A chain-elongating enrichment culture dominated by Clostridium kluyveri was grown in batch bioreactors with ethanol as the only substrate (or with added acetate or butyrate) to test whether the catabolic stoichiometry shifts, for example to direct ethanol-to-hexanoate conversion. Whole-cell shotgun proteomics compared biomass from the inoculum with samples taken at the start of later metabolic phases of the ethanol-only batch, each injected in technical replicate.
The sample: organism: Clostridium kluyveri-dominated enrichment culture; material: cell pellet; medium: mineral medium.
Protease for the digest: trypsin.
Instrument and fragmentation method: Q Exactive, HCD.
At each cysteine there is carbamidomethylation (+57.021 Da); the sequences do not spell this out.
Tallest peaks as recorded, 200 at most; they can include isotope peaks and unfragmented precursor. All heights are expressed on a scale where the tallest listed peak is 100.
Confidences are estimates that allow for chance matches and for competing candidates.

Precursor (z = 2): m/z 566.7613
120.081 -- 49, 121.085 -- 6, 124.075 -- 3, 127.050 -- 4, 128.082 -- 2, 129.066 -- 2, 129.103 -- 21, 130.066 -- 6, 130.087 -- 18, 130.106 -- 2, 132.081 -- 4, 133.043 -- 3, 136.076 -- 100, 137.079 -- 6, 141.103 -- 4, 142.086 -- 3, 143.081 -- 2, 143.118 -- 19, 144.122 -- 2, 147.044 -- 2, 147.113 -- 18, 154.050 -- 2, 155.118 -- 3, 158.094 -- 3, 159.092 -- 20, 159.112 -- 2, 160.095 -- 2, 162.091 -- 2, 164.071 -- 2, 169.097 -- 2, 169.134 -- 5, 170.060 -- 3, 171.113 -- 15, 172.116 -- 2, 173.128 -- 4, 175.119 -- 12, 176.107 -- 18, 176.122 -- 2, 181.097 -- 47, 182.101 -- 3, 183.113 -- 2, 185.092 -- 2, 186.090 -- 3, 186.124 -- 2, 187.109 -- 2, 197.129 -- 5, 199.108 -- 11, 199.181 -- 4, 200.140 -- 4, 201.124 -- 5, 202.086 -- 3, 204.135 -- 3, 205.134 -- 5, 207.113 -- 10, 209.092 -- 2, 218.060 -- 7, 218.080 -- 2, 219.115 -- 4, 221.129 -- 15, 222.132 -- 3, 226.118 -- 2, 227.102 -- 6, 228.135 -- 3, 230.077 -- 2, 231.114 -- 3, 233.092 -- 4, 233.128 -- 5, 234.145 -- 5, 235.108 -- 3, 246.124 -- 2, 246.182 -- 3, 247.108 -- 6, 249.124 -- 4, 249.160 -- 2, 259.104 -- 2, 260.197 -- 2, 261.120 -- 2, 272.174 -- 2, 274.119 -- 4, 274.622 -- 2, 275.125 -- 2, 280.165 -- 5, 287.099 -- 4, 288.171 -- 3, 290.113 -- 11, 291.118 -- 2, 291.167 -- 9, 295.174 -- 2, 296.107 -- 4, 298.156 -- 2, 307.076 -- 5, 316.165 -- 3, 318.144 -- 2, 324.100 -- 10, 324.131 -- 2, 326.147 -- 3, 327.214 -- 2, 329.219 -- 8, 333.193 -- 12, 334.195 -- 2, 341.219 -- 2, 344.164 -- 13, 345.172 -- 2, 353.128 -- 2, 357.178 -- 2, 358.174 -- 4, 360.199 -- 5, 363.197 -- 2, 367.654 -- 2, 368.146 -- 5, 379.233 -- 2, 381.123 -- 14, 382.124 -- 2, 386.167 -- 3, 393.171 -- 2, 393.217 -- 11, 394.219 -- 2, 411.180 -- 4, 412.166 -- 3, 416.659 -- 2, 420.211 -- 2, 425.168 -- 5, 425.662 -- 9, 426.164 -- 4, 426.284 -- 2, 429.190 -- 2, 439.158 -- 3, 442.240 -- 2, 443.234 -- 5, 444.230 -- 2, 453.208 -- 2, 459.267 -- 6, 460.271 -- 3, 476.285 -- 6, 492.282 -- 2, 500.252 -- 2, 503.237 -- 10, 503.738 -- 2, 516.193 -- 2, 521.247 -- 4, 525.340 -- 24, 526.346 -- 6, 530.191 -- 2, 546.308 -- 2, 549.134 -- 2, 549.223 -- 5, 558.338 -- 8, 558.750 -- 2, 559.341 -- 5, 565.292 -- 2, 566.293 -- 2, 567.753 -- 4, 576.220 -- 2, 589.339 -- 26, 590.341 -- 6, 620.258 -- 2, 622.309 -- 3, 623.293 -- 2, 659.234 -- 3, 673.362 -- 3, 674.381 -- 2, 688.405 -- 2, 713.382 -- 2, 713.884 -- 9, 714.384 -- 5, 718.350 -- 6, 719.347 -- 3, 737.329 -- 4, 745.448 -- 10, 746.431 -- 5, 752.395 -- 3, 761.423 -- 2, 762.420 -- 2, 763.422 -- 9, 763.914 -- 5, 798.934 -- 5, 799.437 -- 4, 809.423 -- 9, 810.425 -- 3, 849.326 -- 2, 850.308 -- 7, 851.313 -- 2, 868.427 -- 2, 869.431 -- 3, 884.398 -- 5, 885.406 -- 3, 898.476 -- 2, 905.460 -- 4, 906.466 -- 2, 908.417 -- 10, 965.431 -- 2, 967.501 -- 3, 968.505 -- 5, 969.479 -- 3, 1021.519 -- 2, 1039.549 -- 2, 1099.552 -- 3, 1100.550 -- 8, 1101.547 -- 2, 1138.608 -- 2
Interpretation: YCGYPVM(ox)VK (almost certain)
PTMs: oxidation on M7; Theoretical neutral mass: 1131.5093 Da; Matched intensity: 30%; Cleavages seen: 7 of 8; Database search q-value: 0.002
Labelled peaks: 136.076: imm. Y; 589.339: y5; 525.340: y5-CH4SO; 129.103: y1-H2O; 147.113: y1; 130.087: y1-NH3; 381.123: b3; 344.164: internal PVM(ox); 393.217: y3; 324.100: b2; 809.423: y7; 329.219: y3-CH4SO; 590.341: y5 13C; 137.079: imm. Y 13C; 526.346: y5-CH4SO 13C; 443.234: internal PVM(ox)V; 296.107: a2; 905.460: y8-CH4SO; 246.182: y2; 133.043: imm. C(cam); 810.425: y7 13C; 752.395: y6; 906.466: y8-CH4SO 13C; 353.128: a3; 318.144: internal GYP; 688.405: y6-CH4SO; 130.106: y1-H2O 13C; 382.124: b3 13C; 492.282: y4; 394.219: y3 13C; 295.174: y5++